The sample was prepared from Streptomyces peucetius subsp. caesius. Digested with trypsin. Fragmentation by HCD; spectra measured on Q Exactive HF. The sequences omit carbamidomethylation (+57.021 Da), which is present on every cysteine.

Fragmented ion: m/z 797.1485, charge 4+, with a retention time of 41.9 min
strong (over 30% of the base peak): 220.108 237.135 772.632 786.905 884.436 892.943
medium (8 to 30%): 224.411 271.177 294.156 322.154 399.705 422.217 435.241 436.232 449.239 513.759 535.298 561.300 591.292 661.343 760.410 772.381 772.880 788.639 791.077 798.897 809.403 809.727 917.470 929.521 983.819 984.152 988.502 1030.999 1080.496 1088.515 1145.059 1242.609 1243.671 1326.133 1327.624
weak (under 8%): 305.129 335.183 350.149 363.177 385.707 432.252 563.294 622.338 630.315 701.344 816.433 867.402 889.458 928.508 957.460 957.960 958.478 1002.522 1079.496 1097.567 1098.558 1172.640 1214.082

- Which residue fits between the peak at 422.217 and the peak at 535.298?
  Observed 113.081, residue mass 113.084, matched to leucine or isoleucine (L/I).

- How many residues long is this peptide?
  30 residues in total.

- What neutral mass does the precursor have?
  With 1.00728 as the proton mass, (m/z − 1.00728) × 4 = 3184.565 Da.

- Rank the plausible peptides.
  VHGGAIPAGHLDFEPDLAERDAVAADEKER
Estimated probability: 0.99
Other contenders: none close

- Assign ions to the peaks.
  237.135 b_2+ | 786.905 y_14++ | 884.436 y_24+++ | 892.943 y_16++ | 772.632 y_29++++ iso1 | 1030.999 y_18++ | 1088.515 y_19++ | 984.152 y_28+++ iso1 | 561.300 y_4+ | 1145.059 y_20++ | 772.880 y_29++++ iso2 | 1326.133 y_24++ | 535.298 b_6+ | 772.381 y_29++++ | 449.239 b_10++ | 760.410 b_9+ | 294.156 b_3+ | 983.819 y_28+++ | 988.502 y_9+ | 591.292 int(PAGHLD) | 1242.609 y_11-NH3+ | 917.470 y_8+ | 422.217 b_5+ | 809.403 y_21+++ | 957.960 y_17++ iso1 | 363.177 int(PAGH) | 432.252 y_3+ | 563.294 b_12++ | 630.315 y_11++ | 701.344 b_14++ | 957.460 y_17++ | 1079.496 y_19-H2O++